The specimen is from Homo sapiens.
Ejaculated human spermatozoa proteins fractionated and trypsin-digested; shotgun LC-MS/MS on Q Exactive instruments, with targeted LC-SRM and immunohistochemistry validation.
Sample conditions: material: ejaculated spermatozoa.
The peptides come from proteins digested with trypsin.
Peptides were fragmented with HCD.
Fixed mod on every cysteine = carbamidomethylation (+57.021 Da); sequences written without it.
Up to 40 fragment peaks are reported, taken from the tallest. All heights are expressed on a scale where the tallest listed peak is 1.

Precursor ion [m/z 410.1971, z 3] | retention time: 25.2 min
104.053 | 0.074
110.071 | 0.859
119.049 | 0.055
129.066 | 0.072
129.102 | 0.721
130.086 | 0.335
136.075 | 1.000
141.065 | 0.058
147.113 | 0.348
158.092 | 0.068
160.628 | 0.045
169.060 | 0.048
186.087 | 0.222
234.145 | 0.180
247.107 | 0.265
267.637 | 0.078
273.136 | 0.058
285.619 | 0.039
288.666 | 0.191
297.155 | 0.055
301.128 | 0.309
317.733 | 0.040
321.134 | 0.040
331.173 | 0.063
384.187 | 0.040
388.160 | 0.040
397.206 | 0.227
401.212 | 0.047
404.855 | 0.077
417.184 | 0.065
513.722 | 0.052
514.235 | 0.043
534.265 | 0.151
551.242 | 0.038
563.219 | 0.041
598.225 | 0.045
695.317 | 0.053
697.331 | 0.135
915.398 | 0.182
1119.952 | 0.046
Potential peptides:
#1 KGQSMYHYSK: confident, 99%
PTMs: none | Chemical formula: C54H81N15O16S | Theoretical neutral mass: 1227.5706 Da | Mass error: -1.0 ppm | Explained intensity: 81% | Source protein: Prostate and testis expressed protein 2 (PATE2, Q6UY27) | Location: 68-77 | Taxon: Homo sapiens | Residues whose order the peaks leave open: K1-Q3
Peak assignments: 104.053 [M immonium] | 110.071 [H immonium] | 129.102 [y1-18] | 130.086 [y1-17] | 136.075 [Y immonium] | 147.113 [y1] | 158.092 [internal GQ-28] | 186.087 [internal GQ] | 234.145 [y2] | 267.637 [y4(2+)] | 273.136 [internal YH-28] | 297.155 [b3-17] | 301.128 [internal YH] | 384.187 [b4-17] | 388.160 [internal HYS] | 397.206 [y3] | 401.212 [b4] | 513.722 [y8-17(2+)] | 514.235 [b5-18] | 534.265 [y4] | 695.317 [b6] | 697.331 [y5] | 915.398 [y7]